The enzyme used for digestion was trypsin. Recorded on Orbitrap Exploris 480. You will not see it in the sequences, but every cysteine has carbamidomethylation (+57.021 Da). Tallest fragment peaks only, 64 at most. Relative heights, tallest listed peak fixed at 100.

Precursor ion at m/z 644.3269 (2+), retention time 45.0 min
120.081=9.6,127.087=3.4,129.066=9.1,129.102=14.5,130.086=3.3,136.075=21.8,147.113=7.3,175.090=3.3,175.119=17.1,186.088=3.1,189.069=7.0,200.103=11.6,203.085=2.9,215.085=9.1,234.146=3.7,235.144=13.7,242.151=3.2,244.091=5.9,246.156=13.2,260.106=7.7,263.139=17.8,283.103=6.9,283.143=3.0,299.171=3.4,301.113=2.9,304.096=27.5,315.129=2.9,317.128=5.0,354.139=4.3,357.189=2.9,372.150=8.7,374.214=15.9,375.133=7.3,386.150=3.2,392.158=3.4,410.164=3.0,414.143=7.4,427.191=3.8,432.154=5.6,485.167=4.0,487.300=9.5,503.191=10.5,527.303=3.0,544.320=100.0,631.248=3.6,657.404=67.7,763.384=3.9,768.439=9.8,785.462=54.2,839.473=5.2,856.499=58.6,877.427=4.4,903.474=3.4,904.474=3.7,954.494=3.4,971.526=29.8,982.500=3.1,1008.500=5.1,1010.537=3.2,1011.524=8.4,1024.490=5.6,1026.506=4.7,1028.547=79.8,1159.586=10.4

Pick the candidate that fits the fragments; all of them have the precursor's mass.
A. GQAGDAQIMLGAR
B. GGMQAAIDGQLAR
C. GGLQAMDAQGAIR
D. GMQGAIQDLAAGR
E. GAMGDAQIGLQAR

The peptide is GAMGDAQIGLQAR (E). Compare the matched b and y ions: 3 for A, 4 for B, 2 for C, 6 for D and 17 for E.

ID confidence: high, 99%
Identified fragments:
- b2, 129.066
- AM-CO internal, 175.090
- y1, 175.119
- MG internal, 189.069
- AQ internal, 200.103
- AM internal, 203.085
- QI internal, 242.151
- GDA internal, 244.091
- y2, 246.156
- b3, 260.106
- QIG internal, 299.171
- MGD internal, 304.096
- DAQ internal, 315.129
- b4, 317.128
- y3-NH3, 357.189
- GDAQ internal, 372.150
- y3, 374.214
- AMGD internal, 375.133
- b5-H2O, 414.143
- b5, 432.154
- y4, 487.300
- b6, 503.191
- y5, 544.320
- b7, 631.248
- y6, 657.404
- y7-NH3, 768.439
- y7, 785.462
- y8-NH3, 839.473
- y8, 856.499
- y9-NH3, 954.494
- y9, 971.526
- y10-H2O, 1010.537
- y10-NH3, 1011.524
- b11-H2O, 1024.490
- y10, 1028.547
- y11, 1159.586